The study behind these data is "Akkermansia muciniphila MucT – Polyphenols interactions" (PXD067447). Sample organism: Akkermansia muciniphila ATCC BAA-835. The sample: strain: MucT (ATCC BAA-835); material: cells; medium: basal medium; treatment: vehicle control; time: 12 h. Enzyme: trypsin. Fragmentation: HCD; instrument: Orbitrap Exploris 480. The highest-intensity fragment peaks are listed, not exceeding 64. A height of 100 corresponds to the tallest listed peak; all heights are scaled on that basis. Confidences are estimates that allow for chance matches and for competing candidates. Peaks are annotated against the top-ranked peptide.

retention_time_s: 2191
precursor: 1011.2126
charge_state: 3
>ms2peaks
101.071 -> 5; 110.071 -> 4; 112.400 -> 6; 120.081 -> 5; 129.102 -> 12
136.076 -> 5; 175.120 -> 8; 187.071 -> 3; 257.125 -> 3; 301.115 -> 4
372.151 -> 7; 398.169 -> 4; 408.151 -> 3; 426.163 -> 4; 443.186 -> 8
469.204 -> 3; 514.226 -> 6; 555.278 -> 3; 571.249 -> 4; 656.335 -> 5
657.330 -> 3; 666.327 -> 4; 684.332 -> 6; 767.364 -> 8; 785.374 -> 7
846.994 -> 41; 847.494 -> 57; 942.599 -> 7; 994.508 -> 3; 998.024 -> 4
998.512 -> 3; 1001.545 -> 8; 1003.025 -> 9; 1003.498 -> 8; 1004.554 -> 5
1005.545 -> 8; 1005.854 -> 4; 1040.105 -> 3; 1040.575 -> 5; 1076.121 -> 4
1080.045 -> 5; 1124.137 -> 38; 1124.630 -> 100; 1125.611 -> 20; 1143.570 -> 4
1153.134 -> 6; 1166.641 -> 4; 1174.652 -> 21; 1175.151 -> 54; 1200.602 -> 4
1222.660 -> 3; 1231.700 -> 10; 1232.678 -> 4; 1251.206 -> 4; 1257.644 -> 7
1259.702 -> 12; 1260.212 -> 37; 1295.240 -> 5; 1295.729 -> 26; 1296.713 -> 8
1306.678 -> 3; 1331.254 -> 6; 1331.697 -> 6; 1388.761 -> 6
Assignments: 1124.630 [y22^2 iso1]; 847.494 [y16^2 iso1]; 1175.151 [y23^2 iso1]; 846.994 [y16^2]; 1124.137 [y22^2]; 1174.652 [y23^2]; 1259.702 [y25^2]; 443.186 [b5]; 175.120 [y1]; 767.364 [b9-H2O]; 1005.545 [prec-NH3^3]; 785.374 [b9]; 942.599 [y8]; 372.151 [b4]; 514.226 [b6]; 684.332 [b8]; 1295.240 [y26^2]; 1040.575 [y9-NH3]; 101.071 [a2]; 656.335 [a8]; 1004.554 [y19^2]; 1251.206 [y25-NH3^2]; 666.327 [b8-H2O]; 571.249 [b7]; 426.163 [b5-NH3]; 301.115 [internal-GQD]; 257.125 [b3]; 555.278 [internal-PAASLD]
Assignment: AGQDAAGLTPAASLDPLASVAPDLVAKRAER - highly likely
Theoretical neutral mass: 3030.6098 Da
Precursor error: +2.0 ppm
Bonds covered: 11 of 30
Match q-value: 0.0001
From protein: Uncharacterized protein (Amuc_0513, B2UNY1)
Position in protein: 32-62
Species: Akkermansia muciniphila
Order not fixed by the main ion series: A1-Q3, P10-A12, S13-D15, P16-D23, L24-E30